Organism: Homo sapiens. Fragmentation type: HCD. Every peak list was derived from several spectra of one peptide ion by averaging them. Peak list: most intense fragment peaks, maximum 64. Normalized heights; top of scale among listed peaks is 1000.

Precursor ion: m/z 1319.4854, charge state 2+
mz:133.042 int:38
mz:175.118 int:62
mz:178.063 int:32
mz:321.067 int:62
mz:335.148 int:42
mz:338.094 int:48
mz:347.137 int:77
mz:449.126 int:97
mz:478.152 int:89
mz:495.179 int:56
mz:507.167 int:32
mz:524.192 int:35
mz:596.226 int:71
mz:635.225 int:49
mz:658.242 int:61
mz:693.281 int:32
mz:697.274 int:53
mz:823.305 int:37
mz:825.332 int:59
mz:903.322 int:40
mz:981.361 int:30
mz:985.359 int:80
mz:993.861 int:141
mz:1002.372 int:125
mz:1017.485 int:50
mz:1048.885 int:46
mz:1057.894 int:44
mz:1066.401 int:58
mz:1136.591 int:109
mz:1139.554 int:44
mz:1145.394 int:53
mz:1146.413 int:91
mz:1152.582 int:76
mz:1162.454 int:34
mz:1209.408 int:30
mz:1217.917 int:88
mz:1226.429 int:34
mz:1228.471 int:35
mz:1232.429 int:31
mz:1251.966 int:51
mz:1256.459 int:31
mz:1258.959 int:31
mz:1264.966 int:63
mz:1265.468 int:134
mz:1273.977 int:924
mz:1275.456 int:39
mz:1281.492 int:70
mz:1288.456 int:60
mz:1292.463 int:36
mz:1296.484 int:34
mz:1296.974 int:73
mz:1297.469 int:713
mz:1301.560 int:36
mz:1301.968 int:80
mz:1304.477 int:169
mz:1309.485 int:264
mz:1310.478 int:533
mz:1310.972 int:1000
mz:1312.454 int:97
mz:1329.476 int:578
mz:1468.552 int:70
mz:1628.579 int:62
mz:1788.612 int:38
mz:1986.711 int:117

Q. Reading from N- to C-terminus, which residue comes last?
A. That is arginine (R).

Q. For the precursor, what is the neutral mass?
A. In daltons, 2636.956, from (m/z − 1.00728) × 2.

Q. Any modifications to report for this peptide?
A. Yes, the following: carbamidomethylation on C3, carbamidomethylation on C4, carbamidomethylation on C8, carbamidomethylation on C9, carbamidomethylation on C13, carbamidomethylation on C14, carbamidomethylation on C18 and carbamidomethylation on C19.

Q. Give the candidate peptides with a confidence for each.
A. SVC[Carbamidomethyl]C[Carbamidomethyl]QPTC[Carbamidomethyl]C[Carbamidomethyl]RPSC[Carbamidomethyl]C[Carbamidomethyl]QTTC[Carbamidomethyl]C[Carbamidomethyl]R
Confidence: 99%

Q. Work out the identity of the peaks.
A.
- 175.118: y1
- 335.148: y2
- 495.179: y3
- 596.226: y4
- 697.274: y5
- 825.332: y6
- 985.359: y7
- 1145.394: y8
- 1232.429: y9
- 1329.476: y10
- 823.305: y12++
- 903.322: y13++
- 1002.372: y15++
- 1066.401: y16++
- 1146.413: y17++
- 1226.429: y18++
- 347.137: b3
- 507.167: b4
- 635.225: b5
- 1309.485: b10
- 478.152: y3-NH3
- 1312.454: y10-NH3
- 1468.552: y11-NH3
- 1628.579: y12-NH3
- 1788.612: y13-NH3
- 1986.711: y15-NH3
- 993.861: y15-NH3++
- 1057.894: y16-NH3++
- 1217.917: y18-NH3++
- 1292.463: b10-NH3
- 1281.492: a10
- 1310.478: prec-H2O++
- 1310.972: prec-NH3++
- 321.067: internal C[Carbamidomethyl]C[Carbamidomethyl]
- 449.126: internal C[Carbamidomethyl]C[Carbamidomethyl]Q
- 133.042: Imm-C(cam)

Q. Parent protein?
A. Keratin-associated protein 4-12 (KRTAP4-12, Q9BQ66), residues 53 to 72 (not unique: other genes encoding it, 1).

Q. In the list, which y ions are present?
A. y1, y2, y3, y4, y5, y6, y7, y8, y9, y10, y12, y13, y15, y16, y17 and y18.

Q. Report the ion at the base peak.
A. m/z: 1310.972 | Ion: prec-NH3++ | Description: the whole peptide after loss of ammonia

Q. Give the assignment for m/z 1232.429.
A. The ion observed at m/z 1232.429 is y9. It represents the last 9 residues (SCCQTTCCR), charge 1+.